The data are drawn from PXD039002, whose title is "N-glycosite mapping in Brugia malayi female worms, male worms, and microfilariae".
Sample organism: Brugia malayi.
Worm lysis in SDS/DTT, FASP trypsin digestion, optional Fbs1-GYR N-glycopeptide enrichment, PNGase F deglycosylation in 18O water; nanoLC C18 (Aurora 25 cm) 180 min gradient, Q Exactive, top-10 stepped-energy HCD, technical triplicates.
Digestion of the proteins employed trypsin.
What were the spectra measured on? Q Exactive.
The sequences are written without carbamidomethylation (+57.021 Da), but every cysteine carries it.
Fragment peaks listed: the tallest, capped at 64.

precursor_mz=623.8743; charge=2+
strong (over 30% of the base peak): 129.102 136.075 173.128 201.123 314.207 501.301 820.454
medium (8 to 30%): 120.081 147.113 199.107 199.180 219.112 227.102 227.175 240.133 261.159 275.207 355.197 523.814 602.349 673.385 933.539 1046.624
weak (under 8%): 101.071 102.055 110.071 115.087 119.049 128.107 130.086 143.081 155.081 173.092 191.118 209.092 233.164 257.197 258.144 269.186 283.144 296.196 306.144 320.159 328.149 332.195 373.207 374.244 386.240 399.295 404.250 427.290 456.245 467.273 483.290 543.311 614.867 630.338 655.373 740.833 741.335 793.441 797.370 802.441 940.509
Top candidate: SLLIFATPEKK [very high, 99%]
Elemental formula: C59H99N13O16
Theoretical neutral mass: 1245.7333 Da
Intensity explained: 89%
Residues the ladder does not order: S1-L2
Annotation:
- 102.055: imm E
- 120.081: imm F
- 129.102: y1-H2O
- 130.086: y1-NH3
- 147.113: y1
- 155.081: int. AT-H2O
- 173.092: int. AT
- 173.128: a2
- 191.118: int. FA-CO
- 199.107: int. TP
- 199.180: int. LL-CO
- 201.123: b2
- 209.092: int. PE-H2O
- 219.112: int. FA
- 227.102: int. PE
- 227.175: int. LL
- 233.164: int. IF-CO
- 240.133: int. EK-H2O
- 257.197: y2-H2O
- 258.144: int. EK
- 261.159: int. IF
- 275.207: y2
- 296.196: b3-H2O
- 314.207: b3
- 320.159: int. FAT
- 328.149: int. TPE
- 332.195: int. IFA
- 355.197: int. PEK
- 374.244: int. LIF
- 386.240: y3-H2O
- 399.295: a4
- 404.250: y3
- 427.290: b4
- 456.245: int. TPEK
- 467.273: y8²⁺
- 483.290: y4-H2O
- 501.301: y4
- 523.814: y9²⁺
- 602.349: y5
- 614.867: p-H2O²⁺
- 655.373: y6-H2O
- 673.385: y6
- 802.441: y7-H2O
- 820.454: y7
- 933.539: y8
- 1046.624: y9